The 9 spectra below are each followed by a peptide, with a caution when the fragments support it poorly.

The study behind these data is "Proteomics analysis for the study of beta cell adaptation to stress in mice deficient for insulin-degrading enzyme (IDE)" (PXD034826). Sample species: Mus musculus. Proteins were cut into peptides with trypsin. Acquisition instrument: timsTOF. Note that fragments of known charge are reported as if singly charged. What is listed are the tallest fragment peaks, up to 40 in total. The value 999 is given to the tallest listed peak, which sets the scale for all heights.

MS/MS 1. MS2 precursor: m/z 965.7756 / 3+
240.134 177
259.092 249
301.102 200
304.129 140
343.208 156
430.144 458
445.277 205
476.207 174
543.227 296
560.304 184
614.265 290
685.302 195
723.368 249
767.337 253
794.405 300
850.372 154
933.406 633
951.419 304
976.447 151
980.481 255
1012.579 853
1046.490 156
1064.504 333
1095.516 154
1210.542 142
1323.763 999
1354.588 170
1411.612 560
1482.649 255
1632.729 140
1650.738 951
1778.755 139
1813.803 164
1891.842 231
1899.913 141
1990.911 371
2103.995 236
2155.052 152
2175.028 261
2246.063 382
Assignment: (cam)-YTYGPGATTIYPAAGGSDDWAYDQGIK - medium
Assignments:
240.134 177 int PAA
259.092 249 ?
301.102 200 ?
304.129 140 b(2)-H2O
343.208 156 ?
430.144 458 ?
445.277 205 y(4)
476.207 174 ?
543.227 296 ?
560.304 184 y(5)
614.265 290 ?
685.302 195 ?
723.368 249 y(6)
767.337 253 b(7)
794.405 300 y(7)
850.372 154 b(8)-H2O
933.406 633 ?
951.419 304 b(9)-H2O
976.447 151 ?
980.481 255 y(8)
1012.579 853 ?
1046.490 156 ?
1064.504 333 b(10)-H2O
1095.516 154 y(9)
1210.542 142 y(10)
1323.763 999 ?
1354.588 170 y(12)
1411.612 560 y(13)
1482.649 255 y(14)
1632.729 140 y(16)-H2O
1650.738 951 y(16)
1778.755 139 ?
1813.803 164 y(17)
1891.842 231 ?
1899.913 141 ?
1990.911 371 ?
2103.995 236 ?
2155.052 152 ?
2175.028 261 ?
2246.063 382 ?

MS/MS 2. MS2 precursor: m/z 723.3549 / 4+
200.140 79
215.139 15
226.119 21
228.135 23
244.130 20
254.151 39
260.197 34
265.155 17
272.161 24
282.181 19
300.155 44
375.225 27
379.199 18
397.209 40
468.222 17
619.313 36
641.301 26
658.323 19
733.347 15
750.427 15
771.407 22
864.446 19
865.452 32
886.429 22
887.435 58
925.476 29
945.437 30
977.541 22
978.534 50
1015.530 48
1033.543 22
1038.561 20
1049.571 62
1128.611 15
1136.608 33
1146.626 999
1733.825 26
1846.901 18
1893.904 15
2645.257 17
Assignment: NIQVDEANLLTWQGLIVPDNPPYDK, carrying a potassium ion in place of a proton (+37.956 Da) at an undetermined site - low
Assignments:
200.140 79 a(2)
215.139 15 ?
226.119 21 ?
228.135 23 b(2)
244.130 20 y(2)-H2O
254.151 39 ?
260.197 34 ?
265.155 17 ?
272.161 24 ?
282.181 19 ?
300.155 44 ?
375.225 27 ?
379.199 18 ?
397.209 40 ?
468.222 17 ?
619.313 36 y(5)
641.301 26 ?
658.323 19 ?
733.347 15 y(6)
750.427 15 ?
771.407 22 ?
864.446 19 ?
865.452 32 ?
886.429 22 ?
887.435 58 ?
925.476 29 ?
945.437 30 y(8)
977.541 22 ?
978.534 50 ?
1015.530 48 ?
1033.543 22 y(18)-NH3 2+
1038.561 20 ?
1049.571 62 ?
1128.611 15 ?
1136.608 33 ?
1146.626 999 ?
1733.825 26 b(15)
1846.901 18 b(16)
1893.904 15 ?
2645.257 17 y(23)-H2O

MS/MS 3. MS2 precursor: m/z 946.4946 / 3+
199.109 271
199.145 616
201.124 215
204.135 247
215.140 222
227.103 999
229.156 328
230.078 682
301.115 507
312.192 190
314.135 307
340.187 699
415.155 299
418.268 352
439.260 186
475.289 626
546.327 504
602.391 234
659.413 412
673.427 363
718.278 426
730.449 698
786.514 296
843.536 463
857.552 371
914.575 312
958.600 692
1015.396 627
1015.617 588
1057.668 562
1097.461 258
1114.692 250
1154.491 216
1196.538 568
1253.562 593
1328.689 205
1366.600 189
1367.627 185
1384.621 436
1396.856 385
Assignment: no peptide assigned

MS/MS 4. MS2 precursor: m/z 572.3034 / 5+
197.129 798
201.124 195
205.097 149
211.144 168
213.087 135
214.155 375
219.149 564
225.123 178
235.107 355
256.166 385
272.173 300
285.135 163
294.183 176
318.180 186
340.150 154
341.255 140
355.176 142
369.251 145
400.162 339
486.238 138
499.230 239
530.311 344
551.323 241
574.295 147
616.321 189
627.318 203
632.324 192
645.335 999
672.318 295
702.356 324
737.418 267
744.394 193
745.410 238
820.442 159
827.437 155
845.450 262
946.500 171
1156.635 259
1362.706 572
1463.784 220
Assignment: QIDFWKPD(cam)SATQVKPLTTVDFHVK - very low / QIDFWK(cam)PDSATQVKPLTTVDFHVK - very low / QIDFWKPDSATQVK(cam)PLTTVDFHVK - very low
These differ only in where the modification sits.
Assignments under the best match:
197.129 798 ?
201.124 195 ?
205.097 149 ?
211.144 168 ?
213.087 135 ?
214.155 375 a(2)
219.149 564 ?
225.123 178 b(2)-NH3
235.107 355 ?
256.166 385 ?
272.173 300 ?
285.135 163 ?
294.183 176 ?
318.180 186 ?
340.150 154 b(3)-NH3
341.255 140 ?
355.176 142 ?
369.251 145 ?
400.162 339 int DFH
486.238 138 b(4)-H2O
499.230 239 int VDFH
530.311 344 y(4)
551.323 241 ?
574.295 147 ?
616.321 189 ?
627.318 203 y(5)-H2O
632.324 192 ?
645.335 999 y(5)
672.318 295 b(5)-H2O
702.356 324 ?
737.418 267 ?
744.394 193 ?
745.410 238 ?
820.442 159 ?
827.437 155 y(7)-H2O
845.450 262 y(7)
946.500 171 y(8)
1156.635 259 y(10)
1362.706 572 ?
1463.784 220 ?

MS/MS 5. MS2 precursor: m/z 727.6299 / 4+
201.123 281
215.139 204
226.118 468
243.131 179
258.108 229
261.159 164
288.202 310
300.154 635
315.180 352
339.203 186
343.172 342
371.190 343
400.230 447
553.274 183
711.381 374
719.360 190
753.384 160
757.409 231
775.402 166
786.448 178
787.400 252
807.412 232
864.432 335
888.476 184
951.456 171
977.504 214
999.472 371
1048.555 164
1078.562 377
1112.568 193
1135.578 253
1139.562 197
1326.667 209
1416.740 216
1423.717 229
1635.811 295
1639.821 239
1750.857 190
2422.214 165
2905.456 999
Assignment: IADALASAAGHLDDLPGALSALSDLH(cam)AHK - very low / IADALASAAGHLDDLPGALSALSDLHAH(cam)K - very low / IADALASAAGHLDDLPGALSALSD(cam)LHAHK - very low
These differ only in where the modification sits.
Assignments under the best match:
201.123 281 ?
215.139 204 ?
226.118 468 ?
243.131 179 ?
258.108 229 ?
261.159 164 ?
288.202 310 ?
300.154 635 b(3)
315.180 352 ?
339.203 186 ?
343.172 342 ?
371.190 343 b(4)
400.230 447 ?
553.274 183 ?
711.381 374 ?
719.360 190 ?
753.384 160 ?
757.409 231 ?
775.402 166 ?
786.448 178 ?
787.400 252 ?
807.412 232 ?
864.432 335 y(7)
888.476 184 ?
951.456 171 ?
977.504 214 y(8)
999.472 371 ?
1048.555 164 y(9)
1078.562 377 ?
1112.568 193 ?
1135.578 253 y(10)
1139.562 197 ?
1326.667 209 ?
1416.740 216 ?
1423.717 229 ?
1635.811 295 ?
1639.821 239 ?
1750.857 190 ?
2422.214 165 ?
2905.456 999 ?

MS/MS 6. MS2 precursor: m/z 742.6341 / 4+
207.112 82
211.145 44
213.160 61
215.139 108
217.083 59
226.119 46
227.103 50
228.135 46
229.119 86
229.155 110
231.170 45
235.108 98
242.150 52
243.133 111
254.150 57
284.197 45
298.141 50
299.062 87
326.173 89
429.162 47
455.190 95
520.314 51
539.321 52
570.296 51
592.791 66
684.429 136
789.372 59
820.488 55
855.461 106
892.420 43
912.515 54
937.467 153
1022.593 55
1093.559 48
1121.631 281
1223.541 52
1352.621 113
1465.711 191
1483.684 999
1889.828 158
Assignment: (cam)-YYALC(cam)GFGGVLSC(cam)GLTHTAVVPLDLVK - very low
Assignments:
207.112 82 ?
211.145 44 ?
213.160 61 ?
215.139 108 ?
217.083 59 ?
226.119 46 ?
227.103 50 ?
228.135 46 ?
229.119 86 ?
229.155 110 y(2)-NH3
231.170 45 ?
235.108 98 ?
242.150 52 ?
243.133 111 ?
254.150 57 ?
284.197 45 ?
298.141 50 ?
299.062 87 ?
326.173 89 ?
429.162 47 ?
455.190 95 b(3)
520.314 51 ?
539.321 52 ?
570.296 51 ?
592.791 66 ?
684.429 136 y(6)
789.372 59 ?
820.488 55 ?
855.461 106 y(16) 2+
892.420 43 ?
912.515 54 ?
937.467 153 ?
1022.593 55 ?
1093.559 48 ?
1121.631 281 ?
1223.541 52 ?
1352.621 113 ?
1465.711 191 ?
1483.684 999 ?
1889.828 158 ?

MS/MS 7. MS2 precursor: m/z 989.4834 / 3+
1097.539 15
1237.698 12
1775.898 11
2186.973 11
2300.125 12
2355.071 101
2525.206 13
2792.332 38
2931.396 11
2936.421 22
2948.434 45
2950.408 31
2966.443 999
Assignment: GFGGVQVSPPNENVVVHNPSRPWWER with a sodium ion in place of a proton (+21.982 Da); the site is not settled - very low
Assignments:
1097.539 15 b(21) 2+
1237.698 12 ?
1775.898 11 y(14)
2186.973 11 ?
2300.125 12 ?
2355.071 101 ?
2525.206 13 ?
2792.332 38 b(25)
2931.396 11 ?
2936.421 22 ?
2948.434 45 ?
2950.408 31 ?
2966.443 999 p

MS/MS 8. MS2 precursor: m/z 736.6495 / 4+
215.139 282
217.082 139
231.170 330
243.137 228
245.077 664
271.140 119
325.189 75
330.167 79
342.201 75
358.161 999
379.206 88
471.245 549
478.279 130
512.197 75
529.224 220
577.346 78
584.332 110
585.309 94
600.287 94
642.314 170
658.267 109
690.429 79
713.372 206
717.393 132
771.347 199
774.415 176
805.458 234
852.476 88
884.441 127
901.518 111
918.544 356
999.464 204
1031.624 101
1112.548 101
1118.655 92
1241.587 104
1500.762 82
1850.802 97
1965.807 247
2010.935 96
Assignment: KYAPTGVIAITAASVAAFC(cam)QAVLH(cam)GEIK - very low / KYAPTGVIAITAASVAAFC(cam)QAVLHGE(cam)IK - very low
These differ only in where the modification sits.
Assignments under the best match:
215.139 282 ?
217.082 139 ?
231.170 330 ?
243.137 228 ?
245.077 664 ?
271.140 119 ?
325.189 75 ?
330.167 79 ?
342.201 75 ?
358.161 999 ?
379.206 88 ?
471.245 549 ?
478.279 130 ?
512.197 75 ?
529.224 220 ?
577.346 78 ?
584.332 110 ?
585.309 94 ?
600.287 94 ?
642.314 170 ?
658.267 109 ?
690.429 79 ?
713.372 206 ?
717.393 132 b(7)
771.347 199 ?
774.415 176 ?
805.458 234 ?
852.476 88 ?
884.441 127 ?
901.518 111 b(9)
918.544 356 ?
999.464 204 ?
1031.624 101 ?
1112.548 101 ?
1118.655 92 ?
1241.587 104 ?
1500.762 82 y(13)
1850.802 97 ?
1965.807 247 ?
2010.935 96 ?

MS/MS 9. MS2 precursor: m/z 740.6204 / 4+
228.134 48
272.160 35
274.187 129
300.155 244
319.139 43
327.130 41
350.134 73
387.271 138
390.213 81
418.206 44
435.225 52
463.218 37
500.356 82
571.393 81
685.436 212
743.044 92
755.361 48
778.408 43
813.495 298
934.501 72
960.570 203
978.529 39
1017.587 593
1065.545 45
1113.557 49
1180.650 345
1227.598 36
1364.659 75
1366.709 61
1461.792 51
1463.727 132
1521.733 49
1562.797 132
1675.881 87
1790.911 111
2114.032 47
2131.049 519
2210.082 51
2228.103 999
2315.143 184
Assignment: GFGGVQVSPPNEN(deam)IVVHNPSRPWWER - medium / GFGGVQVSPPN(deam)ENIVVHNPSRPWWER - very low
These differ only in where the modification sits.
Assignments under the best match:
228.134 48 int VQ
272.160 35 ?
274.187 129 ?
300.155 244 ?
319.139 43 b(4)
327.130 41 ?
350.134 73 ?
387.271 138 ?
390.213 81 a(5)
418.206 44 b(5)
435.225 52 ?
463.218 37 ?
500.356 82 ?
571.393 81 ?
685.436 212 ?
743.044 92 ?
755.361 48 y(5)-H2O
778.408 43 ?
813.495 298 ?
934.501 72 ?
960.570 203 ?
978.529 39 ?
1017.587 593 ?
1065.545 45 ?
1113.557 49 y(8)
1180.650 345 ?
1227.598 36 y(9)
1364.659 75 y(10)
1366.709 61 ?
1461.792 51 ?
1463.727 132 y(11)
1521.733 49 ?
1562.797 132 y(12)
1675.881 87 y(13)
1790.911 111 y(14)
2114.032 47 y(17)-NH3
2131.049 519 y(17)
2210.082 51 y(18)-H2O
2228.103 999 y(18)
2315.143 184 y(19)